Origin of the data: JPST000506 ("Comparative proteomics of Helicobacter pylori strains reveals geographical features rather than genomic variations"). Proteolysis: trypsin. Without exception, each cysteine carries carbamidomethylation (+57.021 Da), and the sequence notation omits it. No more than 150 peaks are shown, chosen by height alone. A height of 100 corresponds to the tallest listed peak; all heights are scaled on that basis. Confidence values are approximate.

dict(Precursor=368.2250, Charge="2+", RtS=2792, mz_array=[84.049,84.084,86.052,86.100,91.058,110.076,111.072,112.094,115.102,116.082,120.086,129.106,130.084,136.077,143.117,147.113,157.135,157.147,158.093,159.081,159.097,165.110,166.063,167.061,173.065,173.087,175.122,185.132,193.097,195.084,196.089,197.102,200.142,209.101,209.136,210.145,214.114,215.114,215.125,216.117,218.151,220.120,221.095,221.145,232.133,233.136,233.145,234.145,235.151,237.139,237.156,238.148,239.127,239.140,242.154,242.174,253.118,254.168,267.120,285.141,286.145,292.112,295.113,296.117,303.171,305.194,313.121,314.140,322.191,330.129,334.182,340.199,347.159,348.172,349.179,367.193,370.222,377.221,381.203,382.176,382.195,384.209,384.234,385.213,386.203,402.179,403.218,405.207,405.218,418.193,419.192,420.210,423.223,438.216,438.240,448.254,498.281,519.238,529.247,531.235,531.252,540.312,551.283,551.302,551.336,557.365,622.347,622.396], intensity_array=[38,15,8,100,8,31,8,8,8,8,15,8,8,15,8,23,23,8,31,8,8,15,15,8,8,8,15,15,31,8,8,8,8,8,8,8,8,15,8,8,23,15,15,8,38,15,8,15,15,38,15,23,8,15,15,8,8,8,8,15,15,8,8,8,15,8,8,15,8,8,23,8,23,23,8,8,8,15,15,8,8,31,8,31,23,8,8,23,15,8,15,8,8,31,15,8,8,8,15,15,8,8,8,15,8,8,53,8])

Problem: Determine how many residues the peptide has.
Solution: 7 residues long.

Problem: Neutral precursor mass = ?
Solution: With 1.00728 as the proton mass, (m/z − 1.00728) × 2 = 734.435 Da.

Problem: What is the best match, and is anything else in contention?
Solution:
1. IALGYAK - 99%

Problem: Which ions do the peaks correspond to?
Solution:
147.113	y1
218.151	y2
381.203	y3
438.240	y4
551.302	y5
622.347	y6
185.132	b2
129.106	y1-H2O
130.084	y1-NH3
200.142	y2-H2O
303.171	y6-NH3 2+
86.100	a1
157.135	a2
84.084	imm. K-NH3
136.077	imm. Y

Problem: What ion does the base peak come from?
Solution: The peak at m/z 86.100 comes from a1, that is, the first residue (I), charge 1+, minus CO.

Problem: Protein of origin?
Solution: ATP-binding protein (DB721_08495, A0A7Z6SR14, Helicobacter pylori), residues 312 to 318 (other genes whose proteins hold it: 36).

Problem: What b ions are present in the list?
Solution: b2.

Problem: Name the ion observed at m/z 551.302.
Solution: m/z 551.302 represents y5, namely the last 5 residues (LGYAK), charge 1+.